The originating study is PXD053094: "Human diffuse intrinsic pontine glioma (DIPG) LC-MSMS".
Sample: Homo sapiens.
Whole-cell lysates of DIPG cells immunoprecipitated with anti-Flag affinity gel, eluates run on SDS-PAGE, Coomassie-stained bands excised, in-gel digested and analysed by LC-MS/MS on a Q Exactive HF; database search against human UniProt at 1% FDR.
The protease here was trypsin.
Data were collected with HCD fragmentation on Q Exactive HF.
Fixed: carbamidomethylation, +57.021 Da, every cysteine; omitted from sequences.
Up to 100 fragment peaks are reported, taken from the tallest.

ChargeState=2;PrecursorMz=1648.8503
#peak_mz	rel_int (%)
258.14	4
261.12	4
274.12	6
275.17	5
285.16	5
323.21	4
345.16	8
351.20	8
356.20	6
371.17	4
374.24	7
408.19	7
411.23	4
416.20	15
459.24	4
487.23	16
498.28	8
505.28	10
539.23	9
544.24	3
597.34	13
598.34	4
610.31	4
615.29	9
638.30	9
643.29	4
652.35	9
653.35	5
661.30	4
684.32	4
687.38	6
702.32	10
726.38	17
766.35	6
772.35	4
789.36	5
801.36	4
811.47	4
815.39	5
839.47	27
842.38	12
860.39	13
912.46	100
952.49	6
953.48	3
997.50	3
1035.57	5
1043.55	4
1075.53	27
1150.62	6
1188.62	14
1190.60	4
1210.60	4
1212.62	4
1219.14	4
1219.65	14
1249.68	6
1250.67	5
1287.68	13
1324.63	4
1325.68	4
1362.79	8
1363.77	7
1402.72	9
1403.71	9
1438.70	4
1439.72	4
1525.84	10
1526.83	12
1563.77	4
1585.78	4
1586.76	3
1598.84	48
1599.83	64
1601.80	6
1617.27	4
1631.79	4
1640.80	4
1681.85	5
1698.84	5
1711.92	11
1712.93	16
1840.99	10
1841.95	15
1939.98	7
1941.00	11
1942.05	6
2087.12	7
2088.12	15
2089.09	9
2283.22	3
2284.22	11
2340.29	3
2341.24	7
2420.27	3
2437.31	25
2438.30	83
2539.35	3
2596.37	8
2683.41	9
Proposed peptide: AAMAAAQSGTPGPVFVELPVDVLYPYFMVQK
Posterior probability: 99%
Elemental formula: C154H234N34O42S2
Calculated monoisotopic mass: 3295.6661 Da
Intensity explained: 58%
Organism: Homo sapiens
Observed mass: 3295.686 Da
Residues the ladder does not order: A1-M3, G9-T10, P11-G12, P13-V14, F15-V16, P19-V20, P25-Y26, Q30-K31
Assignments:
258.14  y2-17
261.12  YP internal
274.12  b3
275.17  y2
345.16  b4
351.20  PGPV internal
374.24  y3
408.19  PYF internal
411.23  PVDV internal
416.20  b5
459.24  a6
487.23  b6
505.28  y4
597.34  PGPVFV internal
615.29  b7
638.30  PYFMV internal
652.35  y5
684.32  b8-18
687.38  PVDVLY internal
702.32  b8
842.38  b10-18
860.39  b10
912.46  y7
1075.53  y8
1188.62  y9
1210.60  b14
1219.14  y21^2+
1287.68  y10
1402.72  y11
1403.71  y11 M+1
1438.70  b16-18
1439.72  b16-17
1585.78  b17
1598.84  y13
1599.83  y13 M+1
1681.85  b18-17
1698.84  b18
1711.92  y14
1712.93  y14 M+1
1840.99  y15
2087.12  y17
2088.12  y17 M+1
2283.22  y19
2420.27  y21-17
2437.31  y21